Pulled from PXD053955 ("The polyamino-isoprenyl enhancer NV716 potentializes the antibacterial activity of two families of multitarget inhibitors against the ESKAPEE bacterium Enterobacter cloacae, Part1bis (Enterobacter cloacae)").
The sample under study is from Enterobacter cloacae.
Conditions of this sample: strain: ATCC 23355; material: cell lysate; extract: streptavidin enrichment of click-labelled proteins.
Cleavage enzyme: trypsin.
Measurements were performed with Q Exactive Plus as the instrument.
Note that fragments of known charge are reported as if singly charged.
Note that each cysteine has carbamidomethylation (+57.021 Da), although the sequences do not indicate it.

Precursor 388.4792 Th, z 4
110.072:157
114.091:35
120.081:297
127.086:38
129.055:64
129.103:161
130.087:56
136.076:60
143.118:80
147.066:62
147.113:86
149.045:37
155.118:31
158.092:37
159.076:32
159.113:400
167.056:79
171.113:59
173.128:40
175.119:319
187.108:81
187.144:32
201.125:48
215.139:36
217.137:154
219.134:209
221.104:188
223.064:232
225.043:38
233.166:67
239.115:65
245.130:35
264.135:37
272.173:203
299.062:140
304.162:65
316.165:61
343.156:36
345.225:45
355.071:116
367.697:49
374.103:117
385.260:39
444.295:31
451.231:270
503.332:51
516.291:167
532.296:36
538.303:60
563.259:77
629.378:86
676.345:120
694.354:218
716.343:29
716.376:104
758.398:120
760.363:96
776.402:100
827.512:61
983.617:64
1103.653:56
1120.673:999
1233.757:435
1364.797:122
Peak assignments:
- 175.119: y1 +R
- 503.332: y4 +SLK
- 827.512: y7 +PNL
- 983.617: y8 +R
- 1120.673: y9 +H
- 1233.757: y10 +L
- 1364.797: y11 +M
- 187.108: b2 +SV
- 158.092: y1-NH3
- 1103.653: y9-NH3
- 159.113: a2
- 110.072: imm H
ID: SVMLHRPNLSLKR
Assignment confidence: firm
Elemental formula: C67H119N23O17S
Calculated monoisotopic mass: 1549.8875 Da
Mass error: +0.1 ppm
Bond coverage: 7 of 12
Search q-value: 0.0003